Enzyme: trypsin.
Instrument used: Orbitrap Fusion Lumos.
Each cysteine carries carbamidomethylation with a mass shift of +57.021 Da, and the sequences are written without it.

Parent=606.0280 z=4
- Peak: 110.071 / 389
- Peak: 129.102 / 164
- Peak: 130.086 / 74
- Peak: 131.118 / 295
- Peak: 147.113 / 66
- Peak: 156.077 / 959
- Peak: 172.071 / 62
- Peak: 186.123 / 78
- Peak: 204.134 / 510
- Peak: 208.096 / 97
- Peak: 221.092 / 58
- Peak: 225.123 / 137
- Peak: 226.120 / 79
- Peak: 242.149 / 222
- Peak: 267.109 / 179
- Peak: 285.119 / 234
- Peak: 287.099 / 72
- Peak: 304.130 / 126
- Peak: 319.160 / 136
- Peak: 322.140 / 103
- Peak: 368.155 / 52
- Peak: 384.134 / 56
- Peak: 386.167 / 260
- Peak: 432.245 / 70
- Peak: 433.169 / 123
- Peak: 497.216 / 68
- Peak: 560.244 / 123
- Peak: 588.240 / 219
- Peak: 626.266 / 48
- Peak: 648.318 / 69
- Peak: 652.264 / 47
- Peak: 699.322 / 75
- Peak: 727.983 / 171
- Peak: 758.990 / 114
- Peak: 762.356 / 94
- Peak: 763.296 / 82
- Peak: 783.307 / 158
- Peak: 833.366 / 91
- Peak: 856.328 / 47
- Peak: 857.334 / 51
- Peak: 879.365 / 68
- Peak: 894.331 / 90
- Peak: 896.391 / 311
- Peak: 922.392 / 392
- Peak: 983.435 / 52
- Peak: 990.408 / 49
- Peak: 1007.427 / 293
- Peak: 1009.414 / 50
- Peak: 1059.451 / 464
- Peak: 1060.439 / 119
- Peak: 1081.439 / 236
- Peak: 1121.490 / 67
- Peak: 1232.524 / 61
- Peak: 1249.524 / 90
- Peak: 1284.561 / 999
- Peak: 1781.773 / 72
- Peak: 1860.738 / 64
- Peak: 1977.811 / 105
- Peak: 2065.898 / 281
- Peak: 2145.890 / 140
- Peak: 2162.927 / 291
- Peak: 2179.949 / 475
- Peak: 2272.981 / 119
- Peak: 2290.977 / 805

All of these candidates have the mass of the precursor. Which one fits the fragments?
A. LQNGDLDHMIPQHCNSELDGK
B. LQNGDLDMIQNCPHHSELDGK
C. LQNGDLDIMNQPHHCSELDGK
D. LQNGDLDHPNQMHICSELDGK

Candidate A. b and y ions matched: 13 for A, 10 for B, 10 for C and 10 for D.

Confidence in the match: 0.99
Interpreted peaks: 1284.561 [y11], 2290.977 [y20-NH3], 204.134 [y2], 2179.949 [y19], 1059.451 [y9], 922.392 [y8], 110.071 [immonium H], 1007.427 [b9-NH3], 2162.927 [y19-NH3], 2065.898 [y18], 242.149 [b2], 129.102 [y1-H2O], 225.123 [b2-NH3], 319.160 [y3], 762.356 [y7], 226.120 [PQ internal], 186.123 [y2-H2O], 699.322 [y12^2], 130.086 [y1-NH3], 287.099 [NGD internal], 432.245 [y4], 648.318 [y6], 497.216 [LDHM internal], 147.113 [y1], 172.071 [NG internal], 384.134 [DHM internal]